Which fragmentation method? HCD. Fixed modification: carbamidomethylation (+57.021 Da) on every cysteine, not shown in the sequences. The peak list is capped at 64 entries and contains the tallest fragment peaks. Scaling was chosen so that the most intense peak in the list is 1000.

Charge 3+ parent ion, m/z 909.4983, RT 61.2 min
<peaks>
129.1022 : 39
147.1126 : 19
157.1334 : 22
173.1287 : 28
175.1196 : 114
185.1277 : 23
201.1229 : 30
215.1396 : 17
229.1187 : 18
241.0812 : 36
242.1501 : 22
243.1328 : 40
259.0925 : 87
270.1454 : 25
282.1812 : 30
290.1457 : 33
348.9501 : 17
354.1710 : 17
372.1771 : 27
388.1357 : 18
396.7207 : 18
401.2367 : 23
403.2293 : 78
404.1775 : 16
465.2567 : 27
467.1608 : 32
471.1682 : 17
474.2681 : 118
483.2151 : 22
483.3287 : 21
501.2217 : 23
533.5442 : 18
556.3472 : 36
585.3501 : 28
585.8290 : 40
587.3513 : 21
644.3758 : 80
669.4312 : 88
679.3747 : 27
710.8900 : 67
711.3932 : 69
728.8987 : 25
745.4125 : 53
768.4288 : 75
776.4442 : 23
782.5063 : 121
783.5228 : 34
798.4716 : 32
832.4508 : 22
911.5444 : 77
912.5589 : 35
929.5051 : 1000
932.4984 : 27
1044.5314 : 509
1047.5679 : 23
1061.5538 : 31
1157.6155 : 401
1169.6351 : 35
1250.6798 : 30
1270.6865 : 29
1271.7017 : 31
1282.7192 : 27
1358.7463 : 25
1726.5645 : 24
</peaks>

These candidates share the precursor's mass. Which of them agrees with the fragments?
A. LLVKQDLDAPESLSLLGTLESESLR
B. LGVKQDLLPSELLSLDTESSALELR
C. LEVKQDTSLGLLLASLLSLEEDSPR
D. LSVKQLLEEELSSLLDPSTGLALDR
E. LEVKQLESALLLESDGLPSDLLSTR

It is D, LSVKQLLEEELSSLLDPSTGLALDR.

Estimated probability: 0.99
Fragment assignments: 157.1334 is internal LA-28; 173.1287 is a2; 175.1196 is y1; 185.1277 is internal LA; 201.1229 is b2; 215.1396 is internal LE-28; 229.1187 is internal LD; 241.0812 is internal EE-18; 242.1501 is internal QL; 243.1328 is internal LE; 259.0925 is internal EE; 282.1812 is b3-18; 290.1457 is y2; 372.1771 is internal LEE; 388.1357 is internal EEE; 401.2367 is internal LSSL; 403.2293 is y3; 465.2567 is y9(2+); 474.2681 is y4; 483.3287 is internal KQLL; 501.2217 is internal LEEE; 556.3472 is b5; 587.3513 is y5; 644.3758 is y6; 669.4312 is b6; 679.3747 is y13(2+); 728.8987 is b13(2+); 745.4125 is y7; 776.4442 is b14-18(2+); 782.5063 is b7; 832.4508 is y8; 911.5444 is b8; 929.5051 is y9; 1044.5314 is y10; 1061.5538 is b20-18(2+); 1157.6155 is y11; 1169.6351 is b10; 1270.6865 is y12; 1282.7192 is b11